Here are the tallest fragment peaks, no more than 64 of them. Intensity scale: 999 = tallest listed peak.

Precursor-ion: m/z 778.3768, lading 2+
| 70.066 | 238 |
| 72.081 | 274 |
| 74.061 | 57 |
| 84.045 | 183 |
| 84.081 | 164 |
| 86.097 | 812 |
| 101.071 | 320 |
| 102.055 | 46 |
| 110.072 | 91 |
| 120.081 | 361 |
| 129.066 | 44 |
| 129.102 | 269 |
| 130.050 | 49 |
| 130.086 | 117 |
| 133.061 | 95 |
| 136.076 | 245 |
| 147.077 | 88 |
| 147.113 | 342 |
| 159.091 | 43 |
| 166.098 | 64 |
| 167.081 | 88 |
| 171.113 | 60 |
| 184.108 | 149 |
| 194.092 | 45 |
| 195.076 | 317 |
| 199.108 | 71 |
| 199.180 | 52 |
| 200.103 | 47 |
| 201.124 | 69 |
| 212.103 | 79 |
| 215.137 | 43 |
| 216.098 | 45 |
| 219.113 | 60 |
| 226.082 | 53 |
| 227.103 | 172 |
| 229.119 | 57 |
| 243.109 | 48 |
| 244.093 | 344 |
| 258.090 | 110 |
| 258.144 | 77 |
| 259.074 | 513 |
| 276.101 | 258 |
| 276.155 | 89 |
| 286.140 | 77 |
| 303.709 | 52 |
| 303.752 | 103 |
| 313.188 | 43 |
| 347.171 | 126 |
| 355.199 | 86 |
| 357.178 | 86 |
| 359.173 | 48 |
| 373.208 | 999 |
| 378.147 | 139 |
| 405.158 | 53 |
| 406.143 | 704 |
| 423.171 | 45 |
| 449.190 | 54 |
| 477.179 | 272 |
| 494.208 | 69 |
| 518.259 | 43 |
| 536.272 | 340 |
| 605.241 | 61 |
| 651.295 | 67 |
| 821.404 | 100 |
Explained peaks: 70.066 imm. P; 84.045 imm. E-H2O; 84.081 imm. K-NH3; 86.097 imm. L/I; 101.071 a1; 102.055 imm. E; 120.081 imm. F; 129.102 y1-H2O; 130.086 y1-NH3; 136.076 imm. Y; 147.113 y1; 171.113 int(LG); 199.108 int(PE-CO); 200.103 int(AQ); 201.124 int(LD-CO); 212.103 b2-CH4SO; 219.113 int(FA); 227.103 int(PE); 229.119 int(LD); 258.090 b2-H2O; 258.144 y2-H2O; 259.074 b2-NH3; 276.101 b2; 276.155 y2; 286.140 int(GLD); 313.188 int(AQL); 347.171 int(FAQ); 355.199 y3-H2O; 359.173 b3-CH4SO; 373.208 y3; 405.158 b3-H2O; 406.143 b3-NH3; 423.171 b3; 477.179 b4-NH3; 494.208 b4; 518.259 y4-H2O; 536.272 y4; 605.241 b5-NH3; 651.295 y5; 821.404 y7
Proposed peptide: QM[Oxidation]FAQLGLDYPEK (prob. 99%)
Elemental formula: C70H106N16O22S | Theoretical neutral mass: 1554.7388 Da | Error: +0.1 ppm | Cleavages seen: 9 of 12 | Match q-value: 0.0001 | Taxon: Fructobacillus tropaeoli | Neutral mass: 1554.739 Da

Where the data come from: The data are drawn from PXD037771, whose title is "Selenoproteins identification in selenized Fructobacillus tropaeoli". Biological source: Fructobacillus tropaeoli. Recorded for this sample: strain: CRL 2034; material: cell-free extract; medium: MRSf; time: 24 h growth; extract: size-exclusion chromatography selenium peak fraction, trypsin digest. Digestion enzyme: trypsin. Fragmentation: HCD; instrument: Q Exactive HF.